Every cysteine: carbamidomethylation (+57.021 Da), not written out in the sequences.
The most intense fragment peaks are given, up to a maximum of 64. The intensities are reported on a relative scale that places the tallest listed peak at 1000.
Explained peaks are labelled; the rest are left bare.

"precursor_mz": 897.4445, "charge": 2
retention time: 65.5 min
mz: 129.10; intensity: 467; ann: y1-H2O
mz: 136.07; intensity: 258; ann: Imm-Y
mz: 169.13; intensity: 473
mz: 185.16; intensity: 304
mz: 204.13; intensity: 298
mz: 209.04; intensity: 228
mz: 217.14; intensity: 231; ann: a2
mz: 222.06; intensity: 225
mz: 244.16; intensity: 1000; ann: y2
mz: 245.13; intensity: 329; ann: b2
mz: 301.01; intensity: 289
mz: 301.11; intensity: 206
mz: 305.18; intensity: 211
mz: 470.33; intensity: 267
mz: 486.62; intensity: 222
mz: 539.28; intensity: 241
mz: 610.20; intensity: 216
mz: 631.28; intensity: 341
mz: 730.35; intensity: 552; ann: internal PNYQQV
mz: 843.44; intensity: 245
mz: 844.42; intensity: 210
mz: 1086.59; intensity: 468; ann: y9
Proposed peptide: LMEGNYPNYQQVIPK (uncertain)
Measured neutral mass: 1792.874 Da

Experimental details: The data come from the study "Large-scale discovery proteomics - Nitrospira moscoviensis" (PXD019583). Sample: Nitrospira moscoviensis. The digestion used trypsin. Recorded on Q Exactive.